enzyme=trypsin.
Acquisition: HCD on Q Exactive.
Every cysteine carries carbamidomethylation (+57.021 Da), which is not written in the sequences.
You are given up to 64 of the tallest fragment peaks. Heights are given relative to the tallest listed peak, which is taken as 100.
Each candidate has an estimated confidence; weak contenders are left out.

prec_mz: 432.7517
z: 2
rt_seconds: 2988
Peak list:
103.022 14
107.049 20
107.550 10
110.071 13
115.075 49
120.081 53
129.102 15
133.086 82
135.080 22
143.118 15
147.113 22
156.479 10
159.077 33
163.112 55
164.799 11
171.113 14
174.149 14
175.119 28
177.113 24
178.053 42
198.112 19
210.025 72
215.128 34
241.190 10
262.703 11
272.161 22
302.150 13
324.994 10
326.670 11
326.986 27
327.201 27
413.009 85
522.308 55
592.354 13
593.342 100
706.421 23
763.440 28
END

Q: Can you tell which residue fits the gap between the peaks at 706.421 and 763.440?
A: A gap of 57.019 fits glycine (G), residue mass 57.021.

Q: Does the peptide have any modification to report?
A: No reportable modification.

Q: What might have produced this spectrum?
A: TGLASLFR
Match probability: 98%

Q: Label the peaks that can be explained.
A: 175.119 (y1 +R) | 522.308 (y4 +SLF) | 593.342 (y5 +A) | 706.421 (y6 +L) | 763.440 (y7 +G) | 159.077 (b2 +TG) | 272.161 (b3 +L) | 120.081 (F immonium)